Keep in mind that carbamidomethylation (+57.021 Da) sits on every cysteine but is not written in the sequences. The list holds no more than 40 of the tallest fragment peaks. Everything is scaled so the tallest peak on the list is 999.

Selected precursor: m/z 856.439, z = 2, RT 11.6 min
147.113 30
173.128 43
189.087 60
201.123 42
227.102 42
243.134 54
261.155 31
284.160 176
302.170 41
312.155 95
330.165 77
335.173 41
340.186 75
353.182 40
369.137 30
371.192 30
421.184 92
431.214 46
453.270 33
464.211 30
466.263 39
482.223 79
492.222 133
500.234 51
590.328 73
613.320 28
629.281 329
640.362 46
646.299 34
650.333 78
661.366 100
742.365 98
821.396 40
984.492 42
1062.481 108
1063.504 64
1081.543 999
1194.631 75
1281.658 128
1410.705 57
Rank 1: TSIESLPELIHACGGK 99%
Modifications: only the fixed ones; Monoisotopic mass: 1710.8611 Da; Cleavages seen: 12 of 15; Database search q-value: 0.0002; Order not fixed by the main ion series: T1-S2, E8-L9
Labelled peaks: 1081.543 -> y10 | 629.281 -> y6 | 284.160 -> b3-H2O | 492.222 -> y5 | 1281.658 -> y12 | 661.366 -> int PELIHA | 742.365 -> y7 | 312.155 -> int SIE-H2O | 421.184 -> y4 | 330.165 -> int SIE | 1194.631 -> y11 | 340.186 -> int LPE | 590.328 -> int PELIH | 189.087 -> b2 | 1410.705 -> y13 | 243.134 -> int IE | 500.234 -> b5-H2O | 431.214 -> b4 | 173.128 -> int SI-CO | 984.492 -> y9 | 227.102 -> int PE | 201.123 -> int SI | 302.170 -> b3 | 453.270 -> int LPEL | 261.155 -> y3 | 147.113 -> y1 | 613.320 -> b6-H2O

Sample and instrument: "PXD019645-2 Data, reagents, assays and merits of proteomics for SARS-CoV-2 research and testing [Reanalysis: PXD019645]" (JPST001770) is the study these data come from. Protease: trypsin. The experiment used Orbitrap Fusion Lumos as its mass spectrometer.